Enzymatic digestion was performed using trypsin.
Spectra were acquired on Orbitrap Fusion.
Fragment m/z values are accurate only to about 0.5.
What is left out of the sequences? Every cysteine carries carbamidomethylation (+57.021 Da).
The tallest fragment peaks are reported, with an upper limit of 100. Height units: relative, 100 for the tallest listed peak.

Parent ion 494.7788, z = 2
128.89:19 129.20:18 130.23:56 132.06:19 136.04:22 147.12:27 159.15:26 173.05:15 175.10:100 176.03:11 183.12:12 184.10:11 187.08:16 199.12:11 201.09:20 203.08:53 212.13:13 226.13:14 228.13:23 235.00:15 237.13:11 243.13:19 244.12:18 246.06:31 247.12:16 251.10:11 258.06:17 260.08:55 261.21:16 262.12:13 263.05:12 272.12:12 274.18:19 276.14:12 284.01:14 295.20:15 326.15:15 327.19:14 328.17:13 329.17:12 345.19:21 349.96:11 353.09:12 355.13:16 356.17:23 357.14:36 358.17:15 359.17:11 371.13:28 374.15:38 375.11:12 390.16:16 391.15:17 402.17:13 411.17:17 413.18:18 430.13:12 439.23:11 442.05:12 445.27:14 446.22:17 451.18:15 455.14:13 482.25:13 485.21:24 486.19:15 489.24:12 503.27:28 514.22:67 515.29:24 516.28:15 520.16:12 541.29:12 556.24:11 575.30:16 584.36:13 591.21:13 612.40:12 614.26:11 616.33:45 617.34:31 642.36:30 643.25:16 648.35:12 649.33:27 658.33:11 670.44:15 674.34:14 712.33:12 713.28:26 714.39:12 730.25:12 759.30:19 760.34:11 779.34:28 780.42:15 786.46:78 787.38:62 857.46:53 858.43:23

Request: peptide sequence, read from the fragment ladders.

For the precursor at m/z 494.7788 in charge state 2+, the neutral mass is 987.543 Da.

y ions in order from the C-terminus, measured from water plus a proton (19.018):
y1 147.12: +128.10 = K/Q
y2 246.06: +98.94 = V
y3 374.15: +128.09 = K/Q
y4 503.27: +129.12 = E
y5 616.33: +113.06 = L/I
y7 786.46: +170.13 = a gap, perhaps A + V, or G + L/I
y8 857.46: +71.00 = A
From the last y ion to the whole peptide (MH+): 131.09 = M

For the b series, read from the N-terminus and start from a proton (1.007):
b2 203.08: +202.07 = a gap, perhaps A + M, or D + S, or T + T
b3 260.08: +57.00 = G

From b 260.08, y 616.33 and the neutral mass: 113.15 = L/I

MAGLLEQVK is the matched peptide, and its calculated mass is 987.542 Da. The ladders do not distinguish L from I or K from Q.

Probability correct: 99%
Annotation: [(147.12, "y1 +K"), (246.06, "y2 +V"), (374.15, "y3 +Q"), (503.27, "y4 +E"), (616.33, "y5 +L"), (786.46, "y7 +GL"), (857.46, "y8 +A"), (203.08, "b2 +MA"), (260.08, "b3 +G"), (228.13, "y2-H2O"), (355.13, "b4-H2O"), (175.10, "a2"), (375.11, "y3 iso1"), (858.43, "y8 iso1")]